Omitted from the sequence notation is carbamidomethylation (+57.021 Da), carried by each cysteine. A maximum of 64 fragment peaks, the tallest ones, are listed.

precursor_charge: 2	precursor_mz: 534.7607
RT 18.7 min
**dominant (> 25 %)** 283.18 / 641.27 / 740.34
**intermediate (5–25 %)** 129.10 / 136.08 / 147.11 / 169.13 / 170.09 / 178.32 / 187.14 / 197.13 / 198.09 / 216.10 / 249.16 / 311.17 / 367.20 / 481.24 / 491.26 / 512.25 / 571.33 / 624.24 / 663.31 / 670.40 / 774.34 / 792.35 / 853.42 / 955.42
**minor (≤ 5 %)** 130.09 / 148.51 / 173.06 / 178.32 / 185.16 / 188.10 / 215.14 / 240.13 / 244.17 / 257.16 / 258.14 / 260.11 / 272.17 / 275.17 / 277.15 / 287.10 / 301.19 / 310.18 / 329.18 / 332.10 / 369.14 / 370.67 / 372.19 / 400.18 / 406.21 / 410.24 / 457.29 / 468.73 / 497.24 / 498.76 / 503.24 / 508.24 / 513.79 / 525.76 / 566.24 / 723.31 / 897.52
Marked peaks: {"129.10": "y1-H2O", "130.09": "y1-NH3", "136.08": "Y immonium", "147.11": "y1", "187.14": "int(TI-CO)", "188.10": "a3", "197.13": "int(TI-H2O)", "198.09": "b3-H2O", "215.14": "int(TI)", "216.10": "b3", "260.11": "int(VC)", "301.19": "a4", "310.18": "y2", "311.17": "b4-H2O", "329.18": "b4", "332.10": "int(CNG)", "367.20": "y3", "370.67": "y6++", "410.24": "b5-H2O", "468.73": "y8-H2O++", "481.24": "y4", "497.24": "y9-H2O++", "525.76": "p-H2O++", "624.24": "y5-NH3", "641.27": "y5", "723.31": "y6-NH3", "740.34": "y6", "853.42": "y7"}
Peptide: GGTIVCNGYK
Est. probability: 99%
Chemical formula: C45H73N13O15S
Monoisotopic mass: 1067.5070 Da
Explained intensity: 55%
Bond coverage: 7 of 9
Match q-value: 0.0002
Precursor neutral mass: 1067.507 Da

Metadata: The sample: organism: Homo sapiens; method: Orbitrap Fusion Lumos, trypsin digest, EThcD. Protein cleavage by trypsin. The fragments were produced by HCD.